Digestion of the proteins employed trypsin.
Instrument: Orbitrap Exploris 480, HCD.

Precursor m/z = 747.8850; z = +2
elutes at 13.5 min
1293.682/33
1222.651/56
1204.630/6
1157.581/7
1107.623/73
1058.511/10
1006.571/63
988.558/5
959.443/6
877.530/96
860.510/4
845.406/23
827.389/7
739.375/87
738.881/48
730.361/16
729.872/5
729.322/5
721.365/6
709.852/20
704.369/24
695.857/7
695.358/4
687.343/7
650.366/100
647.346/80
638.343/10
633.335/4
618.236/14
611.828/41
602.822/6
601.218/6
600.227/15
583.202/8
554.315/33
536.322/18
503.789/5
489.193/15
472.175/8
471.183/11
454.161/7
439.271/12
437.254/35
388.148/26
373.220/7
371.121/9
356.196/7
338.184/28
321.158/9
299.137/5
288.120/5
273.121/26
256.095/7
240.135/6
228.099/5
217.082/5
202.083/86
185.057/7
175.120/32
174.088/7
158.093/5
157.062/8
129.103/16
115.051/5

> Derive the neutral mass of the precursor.
Neutral mass = 2 × (m/z − 1.00728) = 1493.755 Da.

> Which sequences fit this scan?
SNADTEKVNVVYR, 99%

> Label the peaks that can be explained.
175.120  y1
338.184  y2
437.254  y3
536.322  y4
650.366  y5
877.530  y7
439.271  y7 2+
1006.571  y8
503.789  y8 2+
1107.623  y9
554.315  y9 2+
1222.651  y10
611.828  y10 2+
1293.682  y11
647.346  y11 2+
704.369  y12 2+
202.083  b2
273.121  b3
388.148  b4
489.193  b5
618.236  b6
845.406  b8
959.443  b9
1058.511  b10
1157.581  b11
158.093  y1-NH3
321.158  y2-NH3
633.335  y5-NH3
860.510  y7-NH3
988.558  y8-H2O
1204.630  y10-H2O
602.822  y10-H2O 2+
638.343  y11-H2O 2+
695.358  y12-H2O 2+
695.857  y12-NH3 2+
185.057  b2-NH3
256.095  b3-NH3
371.121  b4-NH3
471.183  b5-H2O
472.175  b5-NH3
600.227  b6-H2O
601.218  b6-NH3
827.389  b8-H2O
174.088  a2
738.881  p-H2O 2+
739.375  p-NH3 2+
217.082  int DT
288.120  int ADT

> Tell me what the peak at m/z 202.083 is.
m/z 202.083 is due to b2, that is, the first 2 residues (SN), charge 1+.

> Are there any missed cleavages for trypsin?
1 missed: after K7.

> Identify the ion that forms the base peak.
Assignment for m/z 650.366: y5, i.e. the last 5 residues (NVVYR), charge 1+.

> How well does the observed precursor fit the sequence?
Calculated m/z 747.8810 implies an error of +5.4 ppm.